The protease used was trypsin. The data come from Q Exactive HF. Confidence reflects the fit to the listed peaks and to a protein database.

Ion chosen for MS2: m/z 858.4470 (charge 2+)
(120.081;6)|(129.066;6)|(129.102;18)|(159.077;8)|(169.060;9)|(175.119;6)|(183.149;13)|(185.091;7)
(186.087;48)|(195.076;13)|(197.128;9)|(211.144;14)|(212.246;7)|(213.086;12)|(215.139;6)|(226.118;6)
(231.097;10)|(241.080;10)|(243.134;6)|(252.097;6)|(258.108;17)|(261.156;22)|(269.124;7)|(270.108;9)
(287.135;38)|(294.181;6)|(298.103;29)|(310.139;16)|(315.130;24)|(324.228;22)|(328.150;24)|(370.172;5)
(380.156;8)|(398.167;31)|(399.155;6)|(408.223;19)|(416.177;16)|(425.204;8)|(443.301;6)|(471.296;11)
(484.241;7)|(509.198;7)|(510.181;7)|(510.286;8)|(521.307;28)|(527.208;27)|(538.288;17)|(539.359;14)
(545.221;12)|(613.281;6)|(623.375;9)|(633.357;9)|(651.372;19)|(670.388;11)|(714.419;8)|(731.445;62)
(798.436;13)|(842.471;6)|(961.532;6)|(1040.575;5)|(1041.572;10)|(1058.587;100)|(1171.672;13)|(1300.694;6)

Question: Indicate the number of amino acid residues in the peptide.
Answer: Peptide length = 15 residues.

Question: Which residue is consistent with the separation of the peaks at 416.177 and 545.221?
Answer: Between the peaks lies a gap of 129.044, matching glutamate (E), for which the residue mass is 129.043.

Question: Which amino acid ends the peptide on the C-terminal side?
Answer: That is lysine (K).

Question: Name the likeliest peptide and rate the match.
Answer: ETGQEIPTEPILFNK
Confidence: very strong
Not ruled out: none

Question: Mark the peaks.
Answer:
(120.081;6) imm(F)|(129.066;6) n/a|(129.102;18) y1-H2O|(159.077;8) internal-TG|(169.060;9) n/a|(175.119;6) n/a|(183.149;13) internal-IP-CO|(185.091;7) n/a
(186.087;48) internal-GQ|(195.076;13) n/a|(197.128;9) n/a|(211.144;14) internal-IP|(212.246;7) n/a|(213.086;12) b2-H2O|(215.139;6) internal-EI-CO|(226.118;6) n/a
(231.097;10) b2|(241.080;10) n/a|(243.134;6) internal-EI|(252.097;6) n/a|(258.108;17) internal-QE|(261.156;22) y2|(269.124;7) internal-TGQ-H2O|(270.108;9) b3-H2O
(287.135;38) internal-TGQ|(294.181;6) n/a|(298.103;29) n/a|(310.139;16) internal-PTE-H2O|(315.130;24) internal-GQE|(324.228;22) internal-PIL|(328.150;24) internal-PTE|(370.172;5) n/a
(380.156;8) n/a|(398.167;31) b4-H2O|(399.155;6) b4-NH3|(408.223;19) y3|(416.177;16) b4|(425.204;8) internal-PTEP|(443.301;6) n/a|(471.296;11) internal-PILF
(484.241;7) n/a|(509.198;7) n/a|(510.181;7) n/a|(510.286;8) n/a|(521.307;28) y4|(527.208;27) b5-H2O|(538.288;17) internal-PTEPI|(539.359;14) n/a
(545.221;12) b5|(613.281;6) n/a|(623.375;9) n/a|(633.357;9) n/a|(651.372;19) internal-PTEPIL|(670.388;11) n/a|(714.419;8) y6-NH3|(731.445;62) y6
(798.436;13) n/a|(842.471;6) y7-H2O|(961.532;6) y8|(1040.575;5) y9-H2O|(1041.572;10) n/a|(1058.587;100) y9|(1171.672;13) y10|(1300.694;6) n/a

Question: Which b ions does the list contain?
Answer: b2, b4 and b5.

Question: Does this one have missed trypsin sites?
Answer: Missed sites: 0.

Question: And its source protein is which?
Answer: Ureidoglycolate lyase (HYPDE_37693, N0BGE7, Hyphomicrobium denitrificans), residues 86 to 100.

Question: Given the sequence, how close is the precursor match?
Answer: We calculate m/z 858.4462, so the error is +1.0 ppm.